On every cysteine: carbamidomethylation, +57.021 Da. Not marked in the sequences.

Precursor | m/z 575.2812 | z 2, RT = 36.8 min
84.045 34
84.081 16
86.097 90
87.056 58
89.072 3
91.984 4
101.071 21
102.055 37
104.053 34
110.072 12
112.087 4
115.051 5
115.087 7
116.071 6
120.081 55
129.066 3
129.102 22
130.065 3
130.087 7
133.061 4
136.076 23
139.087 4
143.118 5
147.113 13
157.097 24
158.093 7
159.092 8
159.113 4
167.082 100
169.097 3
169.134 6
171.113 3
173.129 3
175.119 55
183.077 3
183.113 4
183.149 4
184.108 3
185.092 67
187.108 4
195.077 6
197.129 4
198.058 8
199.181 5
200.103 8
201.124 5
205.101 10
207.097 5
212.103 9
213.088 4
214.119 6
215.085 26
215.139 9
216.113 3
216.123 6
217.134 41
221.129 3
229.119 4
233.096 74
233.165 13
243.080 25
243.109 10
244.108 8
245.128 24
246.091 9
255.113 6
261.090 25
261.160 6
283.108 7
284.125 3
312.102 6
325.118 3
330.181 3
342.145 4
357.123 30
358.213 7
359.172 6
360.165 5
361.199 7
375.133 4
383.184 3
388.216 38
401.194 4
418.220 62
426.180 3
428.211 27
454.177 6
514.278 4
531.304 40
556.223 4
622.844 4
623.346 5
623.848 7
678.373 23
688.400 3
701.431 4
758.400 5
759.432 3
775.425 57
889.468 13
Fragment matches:
- 175.12: y1
- 361.20: y2
- 418.22: y3
- 531.30: y4
- 678.37: y5
- 775.43: y6
- 388.22: y6^2
- 889.47: y7
- 261.09: b2
- 375.13: b3
- 158.09: y1-NH3
- 401.19: y3-NH3
- 514.28: y4-NH3
- 758.40: y6-NH3
- 243.08: b2-H2O
- 357.12: b3-H2O
- 454.18: b4-H2O
- 102.06: a1
- 233.10: a2
- 143.12: LG-CO internal
- 171.11: LG internal
- 184.11: NP-CO internal
- 212.10: NP internal
- 216.11: GW-CO internal
- 217.13: PF-CO internal
- 233.17: FL-CO internal
- 244.11: GW internal
- 245.13: PF internal
- 246.09: MN internal
- 261.16: FL internal
- 358.21: PFL internal
- 359.17: NPF internal
- 84.05: immonium E-H2O
- 86.10: immonium L/I
- 87.06: immonium N
- 104.05: immonium M
- 112.09: immonium R-NH3
- 120.08: immonium F
- 159.09: immonium W
Candidates, best first:
1. EMNPFLGWR (confidence 99%)
Modifications: none; Molecular formula: C53H76N14O13S; Calculated monoisotopic mass: 1148.5437 Da; Share of listed intensity explained: 61%; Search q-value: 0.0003; Order not shown by the fragments: E1-M2

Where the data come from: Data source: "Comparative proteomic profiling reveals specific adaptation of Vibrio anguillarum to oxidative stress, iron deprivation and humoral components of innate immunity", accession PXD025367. The biological source of the sample is Vibrio anguillarum. Digest: trypsin. Acquisition details: instrument Q Exactive, fragmentation HCD.